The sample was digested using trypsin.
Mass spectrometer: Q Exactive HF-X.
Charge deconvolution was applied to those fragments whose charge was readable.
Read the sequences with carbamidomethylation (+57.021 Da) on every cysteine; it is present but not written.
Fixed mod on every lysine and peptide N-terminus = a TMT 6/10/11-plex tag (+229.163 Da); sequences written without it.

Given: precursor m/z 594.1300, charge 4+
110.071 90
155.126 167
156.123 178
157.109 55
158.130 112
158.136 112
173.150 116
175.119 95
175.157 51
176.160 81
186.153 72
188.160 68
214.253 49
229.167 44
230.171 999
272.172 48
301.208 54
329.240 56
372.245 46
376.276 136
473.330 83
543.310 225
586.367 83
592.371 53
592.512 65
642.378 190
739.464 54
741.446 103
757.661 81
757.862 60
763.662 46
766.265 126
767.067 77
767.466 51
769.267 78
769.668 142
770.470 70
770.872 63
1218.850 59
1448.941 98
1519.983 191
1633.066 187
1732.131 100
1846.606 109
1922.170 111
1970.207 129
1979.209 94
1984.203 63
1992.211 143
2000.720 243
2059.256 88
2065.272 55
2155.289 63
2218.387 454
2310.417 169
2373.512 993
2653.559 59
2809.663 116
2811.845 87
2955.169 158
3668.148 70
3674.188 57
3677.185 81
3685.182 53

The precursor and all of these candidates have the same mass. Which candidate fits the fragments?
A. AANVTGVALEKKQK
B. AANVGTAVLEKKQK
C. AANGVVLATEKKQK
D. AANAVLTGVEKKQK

The answer is C. b and y ions with a match: 4 for A, 6 for B, 11 for C and 4 for D.

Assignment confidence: 0.99
Fragment ions:
y1: 376.276
y4: 1218.850
y6: 1448.941
y7: 1519.983
y8: 1633.066
y9: 1732.131
b1: 301.208
b2: 372.245
b4: 543.310
b5: 642.378
b6: 741.446
parent: 2373.512
intact tag: 230.171